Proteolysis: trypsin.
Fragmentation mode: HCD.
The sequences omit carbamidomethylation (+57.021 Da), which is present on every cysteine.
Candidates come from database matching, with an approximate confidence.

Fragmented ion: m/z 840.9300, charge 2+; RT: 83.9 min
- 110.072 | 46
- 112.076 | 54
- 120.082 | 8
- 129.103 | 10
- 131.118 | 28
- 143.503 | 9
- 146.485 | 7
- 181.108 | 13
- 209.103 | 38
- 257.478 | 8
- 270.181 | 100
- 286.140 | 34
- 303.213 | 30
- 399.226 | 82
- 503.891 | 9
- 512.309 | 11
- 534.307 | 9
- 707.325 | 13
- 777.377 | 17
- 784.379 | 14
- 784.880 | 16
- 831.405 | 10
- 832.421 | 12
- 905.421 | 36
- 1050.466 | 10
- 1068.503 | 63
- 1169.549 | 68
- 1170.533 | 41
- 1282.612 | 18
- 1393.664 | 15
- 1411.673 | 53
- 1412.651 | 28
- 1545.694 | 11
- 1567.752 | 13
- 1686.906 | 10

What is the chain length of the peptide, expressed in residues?
It has 13 residues.

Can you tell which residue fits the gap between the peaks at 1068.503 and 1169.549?
The gap amounts to 101.046; the matching residue is threonine (T) at residue mass 101.048.

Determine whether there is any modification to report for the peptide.
Yes, this peptide carries acetylation on the N-terminus.

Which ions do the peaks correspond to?
303.213 = y2+; 777.377 = y6+; 905.421 = y7+; 1068.503 = y8+; 1169.549 = y9+; 1282.612 = y10+; 1411.673 = y11+; 270.181 = b2+; 399.226 = b3+; 512.309 = b4+; 129.103 = y1-H2O+; 1050.466 = y8-H2O+; 1393.664 = y11-H2O+; 832.421 = precursor-NH3++

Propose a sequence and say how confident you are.
[Acetyl]-VKELTYQTEEDRK
Conf.: firm
Close rivals: none close

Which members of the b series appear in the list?
b2, b3 and b4.

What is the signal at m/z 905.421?
The peak at m/z 905.421 comes from y7+, that is, the last 7 residues (QTEEDRK), charge 1+.

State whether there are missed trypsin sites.
The chain stayed uncut after K2 and R12, which makes 2.

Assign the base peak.
m/z 270.181 = b2+; the first 2 residues (VK), charge 1+.